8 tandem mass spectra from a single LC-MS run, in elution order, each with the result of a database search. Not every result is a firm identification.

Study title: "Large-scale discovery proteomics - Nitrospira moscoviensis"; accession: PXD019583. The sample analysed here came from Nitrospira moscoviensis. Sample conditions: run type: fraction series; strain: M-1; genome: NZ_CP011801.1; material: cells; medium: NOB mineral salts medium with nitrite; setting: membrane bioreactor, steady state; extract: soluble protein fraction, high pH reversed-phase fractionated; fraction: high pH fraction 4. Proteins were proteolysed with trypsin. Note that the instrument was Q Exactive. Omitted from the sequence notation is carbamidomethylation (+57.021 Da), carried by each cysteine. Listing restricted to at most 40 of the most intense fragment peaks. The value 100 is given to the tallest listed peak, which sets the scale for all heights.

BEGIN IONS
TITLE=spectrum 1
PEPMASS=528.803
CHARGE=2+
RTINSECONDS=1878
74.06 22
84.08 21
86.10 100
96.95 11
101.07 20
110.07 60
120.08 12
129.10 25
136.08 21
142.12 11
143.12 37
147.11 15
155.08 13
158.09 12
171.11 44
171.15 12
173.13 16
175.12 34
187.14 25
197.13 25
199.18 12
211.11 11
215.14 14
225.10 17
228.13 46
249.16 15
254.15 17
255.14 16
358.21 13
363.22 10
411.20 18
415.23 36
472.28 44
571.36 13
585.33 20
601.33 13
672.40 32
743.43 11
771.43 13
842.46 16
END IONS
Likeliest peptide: LTASVGIGPNK (0.99)
Molecular formula: C46H81N13O15
Protein match: DNA polymerase IV (dbh, A0A0K2GIQ3)
Taxon: Nitrospira moscoviensis
Labelled peaks:
  74.06 Imm-T
  84.08 Imm-K-NH3
  86.10 Imm-L/I
  129.10 y1-H2O
  147.11 y1
  187.14 a2
  197.13 b2-H2O
  215.14 b2
  228.13 int GIG
  358.21 y3
  415.23 y4
  585.33 y6
  771.43 y8
  842.46 y9

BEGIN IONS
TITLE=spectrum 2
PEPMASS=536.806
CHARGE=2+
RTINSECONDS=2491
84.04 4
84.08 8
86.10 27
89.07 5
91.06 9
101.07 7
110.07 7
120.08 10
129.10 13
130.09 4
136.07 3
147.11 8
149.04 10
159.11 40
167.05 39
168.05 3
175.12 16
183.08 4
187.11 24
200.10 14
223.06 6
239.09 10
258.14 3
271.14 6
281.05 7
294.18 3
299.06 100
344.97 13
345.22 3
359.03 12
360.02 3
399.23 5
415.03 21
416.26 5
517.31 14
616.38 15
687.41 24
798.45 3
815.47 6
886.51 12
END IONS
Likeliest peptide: SVAQAVTAGLR (0.99)
Molecular formula: C45H81N15O15
Protein match: Glycosyl transferase, family 2 (NITMOv2_3872, A0A0K2GHC9)
Taxon: Nitrospira moscoviensis
Labelled peaks:
  84.04 Imm-Q-NH3
  86.10 Imm-L/I
  101.07 Imm-Q
  159.11 a2
  175.12 y1
  187.11 b2
  258.14 b3
  271.14 int AQA
  345.22 y3
  399.23 y4-NH3
  416.26 y4
  517.31 y5
  616.38 y6
  687.41 y7
  798.45 y8-NH3
  815.47 y8
  886.51 y9

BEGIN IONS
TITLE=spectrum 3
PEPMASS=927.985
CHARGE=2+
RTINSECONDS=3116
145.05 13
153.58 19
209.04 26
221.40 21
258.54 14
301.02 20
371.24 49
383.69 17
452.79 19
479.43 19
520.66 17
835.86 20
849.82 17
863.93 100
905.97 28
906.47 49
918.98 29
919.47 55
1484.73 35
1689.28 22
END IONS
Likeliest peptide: TLRPWPEEEIREATK (0.60)
Labelled peaks:
  371.24 b3
  918.98 prec-H2O(2+)
  919.47 prec-NH3(2+)
  1484.73 y12

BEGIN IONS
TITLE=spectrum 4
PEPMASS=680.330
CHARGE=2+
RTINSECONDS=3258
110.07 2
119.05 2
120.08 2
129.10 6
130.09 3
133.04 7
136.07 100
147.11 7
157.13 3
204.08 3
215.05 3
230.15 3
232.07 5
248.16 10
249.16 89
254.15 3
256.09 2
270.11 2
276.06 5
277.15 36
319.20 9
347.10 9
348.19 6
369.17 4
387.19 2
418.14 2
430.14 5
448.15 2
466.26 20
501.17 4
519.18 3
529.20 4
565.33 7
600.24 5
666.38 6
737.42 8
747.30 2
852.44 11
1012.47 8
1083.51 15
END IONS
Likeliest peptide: YLACDATVFATK (0.99)
Molecular formula: C61H94N14O19S
Protein match: Uncharacterized protein (NITMOv2_3171, A0A0K2GF33)
Taxon: Nitrospira moscoviensis
Labelled peaks:
  120.08 Imm-F
  129.10 y1-H2O
  130.09 y1-NH3
  133.04 Imm-C(cam)
  136.07 Imm-Y
  147.11 y1
  204.08 int AC-CO
  230.15 y2-H2O
  232.07 int AC
  248.16 y2
  249.16 a2
  276.06 int CD
  277.15 b2
  319.20 y3
  347.10 int ACD
  348.19 b3
  387.19 int DATV
  418.14 int ACDA
  448.15 int CDAT
  466.26 y4
  565.33 y5
  666.38 y6
  737.42 y7
  852.44 y8
  1012.47 y9
  1083.51 y10

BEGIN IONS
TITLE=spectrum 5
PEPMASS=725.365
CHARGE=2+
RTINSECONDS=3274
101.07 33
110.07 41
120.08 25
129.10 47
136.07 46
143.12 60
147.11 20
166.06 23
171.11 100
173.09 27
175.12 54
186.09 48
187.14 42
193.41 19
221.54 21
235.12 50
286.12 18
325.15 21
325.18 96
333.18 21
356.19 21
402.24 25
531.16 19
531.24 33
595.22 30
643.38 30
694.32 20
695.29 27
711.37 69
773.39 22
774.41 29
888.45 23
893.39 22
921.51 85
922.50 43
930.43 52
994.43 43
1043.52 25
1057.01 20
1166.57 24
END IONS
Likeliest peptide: GLATITAQVM[+15.9949]DDAK (0.90)
Molecular formula: C60H104N16O23S
Protein match: Light-independent protochlorophyllide reductase subunit B-like C-terminal domain-containing protein (NITMOv2_0340, A0A0K2G743)
Taxon: Nitrospira moscoviensis
Labelled peaks:
  101.07 Imm-Q
  129.10 y1-H2O
  143.12 a2
  147.11 y1
  171.11 b2
  325.18 b4-H2O
  333.18 y3
  531.24 y5-CH4SO
  694.32 y6
  893.39 y8
  994.43 y9

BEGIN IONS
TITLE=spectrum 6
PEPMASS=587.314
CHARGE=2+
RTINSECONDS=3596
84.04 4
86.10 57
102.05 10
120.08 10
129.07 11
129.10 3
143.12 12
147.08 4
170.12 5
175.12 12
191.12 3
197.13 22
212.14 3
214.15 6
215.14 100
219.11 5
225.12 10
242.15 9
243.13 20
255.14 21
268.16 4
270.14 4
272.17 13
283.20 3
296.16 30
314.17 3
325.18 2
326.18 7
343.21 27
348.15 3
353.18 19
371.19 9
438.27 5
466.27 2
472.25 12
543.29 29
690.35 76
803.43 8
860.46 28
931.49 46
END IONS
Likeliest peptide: EIAGIFAEAPR (0.99)
Molecular formula: C53H84N14O16
Protein match: Putative NADH-quinone oxidoreductase, subunit G (NITMOv2_0163, A0A0K2G6N0)
Taxon: Nitrospira moscoviensis
Labelled peaks:
  84.04 Imm-E-H2O
  86.10 Imm-L/I
  102.05 a1
  120.08 Imm-F
  129.07 int AG
  175.12 y1
  191.12 int FA-CO
  215.14 a2
  219.11 int FA
  225.12 b2-H2O
  242.15 int IAG
  243.13 b2
  255.14 y2-NH3
  272.17 y2
  296.16 b3-H2O
  314.17 b3
  326.18 y3-NH3
  343.21 y3
  348.15 int FAE
  353.18 b4-H2O
  371.19 b4
  466.27 b5-H2O
  472.25 y4
  543.29 y5
  690.35 y6
  803.43 y7
  860.46 y8
  931.49 y9

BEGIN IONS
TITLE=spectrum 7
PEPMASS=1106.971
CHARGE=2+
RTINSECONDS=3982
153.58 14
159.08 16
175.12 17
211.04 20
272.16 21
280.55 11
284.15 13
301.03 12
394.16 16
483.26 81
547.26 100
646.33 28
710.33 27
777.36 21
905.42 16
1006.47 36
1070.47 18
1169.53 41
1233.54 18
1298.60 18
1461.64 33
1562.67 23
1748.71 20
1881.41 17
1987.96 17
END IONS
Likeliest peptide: SAIEGETYEYTQMYPGM[+15.9949]AR (0.90)
Molecular formula: C95H141N23O34S2
Protein match: Rubrerythrin (rbr, A0A0K2GF07)
Taxon: Nitrospira moscoviensis
Labelled peaks:
  159.08 b2
  175.12 y1
  272.16 b3
  394.16 int ETY
  483.26 y5-CH4SO
  547.26 y5
  646.33 y6-CH4SO
  710.33 y6
  905.42 y8-CH4SO
  1006.47 y9-CH4SO
  1070.47 y9
  1169.53 y10-CH4SO
  1233.54 y10
  1461.64 y12-CH4SO

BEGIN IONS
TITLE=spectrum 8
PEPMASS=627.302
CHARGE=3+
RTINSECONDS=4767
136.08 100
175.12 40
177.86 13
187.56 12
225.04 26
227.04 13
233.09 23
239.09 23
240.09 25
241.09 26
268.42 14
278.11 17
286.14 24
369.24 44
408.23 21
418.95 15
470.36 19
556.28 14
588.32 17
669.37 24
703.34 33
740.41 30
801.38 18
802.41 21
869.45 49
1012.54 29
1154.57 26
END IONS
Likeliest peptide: YNFADEQPLVDYLHR (0.90)
Molecular formula: C86H122N22O26
Protein match: Glycosyl transferase family 28 C-terminal domain-containing protein (NITMOv2_2449, A0A0K2GE32)
Taxon: Nitrospira moscoviensis
Labelled peaks:
  136.08 Imm-Y
  175.12 y1
  278.11 b2
  408.23 y3-NH3
  588.32 y4
  703.34 y5
  802.41 y6
  1012.54 y8